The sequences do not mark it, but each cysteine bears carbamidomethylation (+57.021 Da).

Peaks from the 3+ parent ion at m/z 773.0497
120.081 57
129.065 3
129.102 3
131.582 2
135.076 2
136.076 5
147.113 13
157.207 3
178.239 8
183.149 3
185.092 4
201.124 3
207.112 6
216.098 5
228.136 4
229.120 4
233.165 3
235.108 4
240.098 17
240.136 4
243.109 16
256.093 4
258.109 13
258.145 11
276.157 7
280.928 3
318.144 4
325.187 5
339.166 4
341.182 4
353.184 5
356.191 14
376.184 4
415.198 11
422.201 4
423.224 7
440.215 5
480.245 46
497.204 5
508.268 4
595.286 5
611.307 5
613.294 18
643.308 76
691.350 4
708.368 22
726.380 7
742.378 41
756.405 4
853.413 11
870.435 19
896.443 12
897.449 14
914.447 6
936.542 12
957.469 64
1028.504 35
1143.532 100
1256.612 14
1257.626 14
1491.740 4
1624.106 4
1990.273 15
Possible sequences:
1) EQINQLTSFIDASQVYGFEK	99%
Modified residues: none | Theoretical neutral mass: 2316.1274 Da | Error: -0.1 ppm | Share of listed intensity explained: 82% | Bond coverage: 14 of 19 | Neutral mass: 2316.127 Da | Residues whose order the peaks leave open: E1-Q2, I3-Q5, T7-F9
Annotated peaks: y10 at 1143.532; y5 at 643.308; y8 at 957.469; imm F at 120.081; y4 at 480.245; y6 at 742.378; y9 at 1028.504; b6-H2O at 708.368; y7 at 870.435; b5 at 613.294; b2-H2O at 240.098; internal NQ at 243.109; y11 iso1 at 1257.626; internal QIN at 356.191; y11 at 1256.612; b2 at 258.109; y1 at 147.113; b8-H2O at 896.443; y7-NH3 at 853.413; y2-H2O at 258.145; y2 at 276.157; b6 at 726.380; y3 at 423.224; internal SF-CO at 207.112; b5-H2O at 595.286; b3-H2O at 353.184; imm Y at 136.076; internal YGFE at 497.204; internal SQ at 216.098; internal FID at 376.184; internal SF at 235.108; internal ID at 229.120; internal IN at 228.136; internal ID-CO at 201.124; y1-H2O at 129.102

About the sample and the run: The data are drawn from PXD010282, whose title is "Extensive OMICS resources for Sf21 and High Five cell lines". The study covers Spodoptera frugiperda and Trichoplusia ni. Proteogenomic resource study building genome assemblies and gene predictions for the insect cell lines Sf21 (Spodoptera frugiperda) and High Five (Trichoplusia ni). Deep proteomes of each cell line were acquired to validate predicted genes; there is no experimental treatment. Recorded for this sample: strain: High Five; material: cells; extract: tryptic peptides, high pH reversed-phase prefractionated; method: MaxQuant Andromeda peak list, HCD FTMS. Cleaved with trypsin. Charge deconvolution was applied to those fragments whose charge was readable.